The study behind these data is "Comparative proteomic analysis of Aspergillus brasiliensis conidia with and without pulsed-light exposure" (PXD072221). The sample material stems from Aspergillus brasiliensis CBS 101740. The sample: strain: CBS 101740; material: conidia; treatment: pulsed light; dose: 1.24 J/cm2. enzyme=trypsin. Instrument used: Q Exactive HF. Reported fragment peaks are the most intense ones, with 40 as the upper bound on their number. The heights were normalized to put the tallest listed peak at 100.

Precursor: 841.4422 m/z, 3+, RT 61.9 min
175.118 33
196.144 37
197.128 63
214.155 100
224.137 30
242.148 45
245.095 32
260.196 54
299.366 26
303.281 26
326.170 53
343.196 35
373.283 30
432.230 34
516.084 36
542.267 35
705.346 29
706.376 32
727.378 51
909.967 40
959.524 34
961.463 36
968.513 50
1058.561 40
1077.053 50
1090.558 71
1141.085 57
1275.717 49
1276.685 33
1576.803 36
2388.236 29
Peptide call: QITPM(ox)GGFVHYGEVKNDFILLK
ID confidence: 0.90
Modified residues: oxidation on M5
Calculated mass: 2521.3039 Da
Error: +0.3 ppm
Matched intensity: 56%
Cleavages seen: 6 of 21
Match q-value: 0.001
Protein: Large ribosomal subunit protein uL3 (ASPBRDRAFT_192519, A0A1L9UXM0)
Taxon: Aspergillus brasiliensis
Order not fixed by the main ion series: Q1-I2, P4-M5, G6-Y11, G12-I19, L21-K22
Labelled peaks: a(2) = 214.155 | y(19) 2+ = 1090.558 | y(20) 2+ = 1141.085 | y(2) = 260.196 | b(3)-NH3 = 326.170 | y(19) 3+ = 727.378 | y(17) 2+ = 968.513 | y(11) = 1275.717 | b(2) = 242.148 | y(19)-CH4SO 2+ = 1058.561 | b(3) = 343.196 | y(17)-H2O 2+ = 959.524 | int(PM(ox)) = 245.095 | b(2)-H2O = 224.137 | y(3) = 373.283